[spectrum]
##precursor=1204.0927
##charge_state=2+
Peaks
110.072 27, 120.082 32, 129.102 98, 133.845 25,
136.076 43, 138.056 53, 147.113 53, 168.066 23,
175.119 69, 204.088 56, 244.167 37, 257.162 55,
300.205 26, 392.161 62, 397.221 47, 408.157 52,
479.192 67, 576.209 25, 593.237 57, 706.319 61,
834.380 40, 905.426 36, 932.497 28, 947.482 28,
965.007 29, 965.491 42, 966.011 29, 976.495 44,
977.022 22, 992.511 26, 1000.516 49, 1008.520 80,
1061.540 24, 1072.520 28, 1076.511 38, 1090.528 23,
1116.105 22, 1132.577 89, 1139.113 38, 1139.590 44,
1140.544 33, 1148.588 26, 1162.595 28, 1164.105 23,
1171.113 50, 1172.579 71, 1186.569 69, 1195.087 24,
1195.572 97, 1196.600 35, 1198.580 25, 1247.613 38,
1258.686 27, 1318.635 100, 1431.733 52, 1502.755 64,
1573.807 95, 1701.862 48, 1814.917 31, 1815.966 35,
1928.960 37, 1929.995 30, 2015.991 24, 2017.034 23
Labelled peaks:
  129.10 y1-H2O
  147.11 y1
  257.16 b2
  408.16 b3
  479.19 b4
  576.21 b5-NH3
  593.24 b5
  706.32 b6
  834.38 b7
  905.43 b8
  932.50 y8
  965.01 y18^2
  1000.52 y19^2
  1061.54 y9
  1072.52 b10-NH3
  1132.58 y10
  1195.09 p-H2O^2
  1195.57 p-NH3^2
  1247.61 y11
  1318.64 y12
  1431.73 y13
  1502.76 y14
  1573.81 y15
  1701.86 y16
  1814.92 y17
  1928.96 y18
Assignment: KQC(triox)ANLQAAIADAEQRGEMALK 70%

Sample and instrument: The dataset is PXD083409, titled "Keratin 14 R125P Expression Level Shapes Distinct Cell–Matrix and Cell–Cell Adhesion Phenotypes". Source organism: Homo sapiens. Sample conditions: material: integrin adhesion complexes from keratinocytes; time: 72 h culture; extract: DTBP-crosslinked integrin adhesion complex isolation, in-gel trypsin digestion. Proteins were digested with trypsin. MS/MS acquired on Q Exactive HF.